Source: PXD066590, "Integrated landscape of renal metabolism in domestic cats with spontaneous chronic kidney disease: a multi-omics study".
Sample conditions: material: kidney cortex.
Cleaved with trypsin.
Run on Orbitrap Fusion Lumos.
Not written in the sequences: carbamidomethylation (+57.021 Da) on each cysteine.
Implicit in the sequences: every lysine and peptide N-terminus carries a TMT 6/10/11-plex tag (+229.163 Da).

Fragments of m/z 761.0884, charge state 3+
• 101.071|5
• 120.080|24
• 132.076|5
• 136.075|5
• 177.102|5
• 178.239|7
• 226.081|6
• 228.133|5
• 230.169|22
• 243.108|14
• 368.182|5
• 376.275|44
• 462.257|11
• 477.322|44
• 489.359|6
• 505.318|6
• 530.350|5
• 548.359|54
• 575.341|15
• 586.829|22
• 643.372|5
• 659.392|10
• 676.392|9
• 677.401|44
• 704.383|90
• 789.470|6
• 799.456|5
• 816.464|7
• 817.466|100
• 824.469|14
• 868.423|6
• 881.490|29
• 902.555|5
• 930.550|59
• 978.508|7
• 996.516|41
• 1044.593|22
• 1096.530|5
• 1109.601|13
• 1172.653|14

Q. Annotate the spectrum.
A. y1 376.28, y2 477.32, y3 548.36, y4 677.40, y5 824.47, y6 881.49, y7 996.52, y8 1109.60, b2 462.26, b3 575.34, b4 704.38, b5 817.47, b6 930.55, b7 1044.59, b8 1172.65, y3-H2O 530.35, y4-H2O 659.39, y7-H2O 978.51, b5-H2O 799.46, a4 676.39, a5 789.47, a6 902.56, int LN 228.13, int NQ 243.11, imm Q 101.07, imm F 120.08, whole tag 230.17

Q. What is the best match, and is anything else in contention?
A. TMLELLNQLDGFEATK
Match confidence: 99%

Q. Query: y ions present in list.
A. y1, y2, y3, y4, y5, y6, y7 and y8.

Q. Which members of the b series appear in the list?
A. b2, b3, b4, b5, b6, b7 and b8.